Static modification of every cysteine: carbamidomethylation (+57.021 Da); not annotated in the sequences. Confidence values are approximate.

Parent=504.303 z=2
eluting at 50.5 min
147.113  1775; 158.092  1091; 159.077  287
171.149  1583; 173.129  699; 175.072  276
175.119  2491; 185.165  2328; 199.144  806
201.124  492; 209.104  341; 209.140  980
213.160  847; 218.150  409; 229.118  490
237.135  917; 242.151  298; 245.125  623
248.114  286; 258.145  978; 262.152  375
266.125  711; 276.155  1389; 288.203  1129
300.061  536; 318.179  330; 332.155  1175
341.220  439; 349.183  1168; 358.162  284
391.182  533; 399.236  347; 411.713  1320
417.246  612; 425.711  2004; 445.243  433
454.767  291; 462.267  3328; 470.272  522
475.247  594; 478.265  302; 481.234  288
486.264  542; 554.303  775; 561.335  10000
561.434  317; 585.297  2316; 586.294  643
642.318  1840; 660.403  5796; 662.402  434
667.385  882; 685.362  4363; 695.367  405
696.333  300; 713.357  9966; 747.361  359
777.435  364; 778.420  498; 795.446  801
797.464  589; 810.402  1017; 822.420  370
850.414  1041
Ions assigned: y1 +K at 147.113; y2 +A at 218.150; y5 +AGA at 417.246; y6 +H at 554.303; y7 +L at 667.385; y8 +Q at 795.446; y9++ +L at 454.767; b2 +VL at 213.160; b3 +Q at 341.220; b6 +LHA at 662.402; y2-NH3 at 201.124; y8-NH3 at 778.420; a2 at 185.165
Best candidate: VLQLHAGAAK (confidence 90%)
Chemical formula: C45H78N14O12
Calculated mass: 1006.5924 Da
Backbone bonds with an ion: 8 of 9
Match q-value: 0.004
Observed mass: 1006.591 Da
Specificity: one end was not made by the enzyme
Stretches of unproven order: G7-A8

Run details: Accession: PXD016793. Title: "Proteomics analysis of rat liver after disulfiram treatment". Organism(s): Rattus norvegicus. Sample conditions: strain: Sprague-Dawley; material: liver; treatment: disulfiram; dose: 100 mg/kg body weight; medium: standard diet; time: 12 weeks. Cleavage enzyme: trypsin. Acquired on Q Exactive with HCD.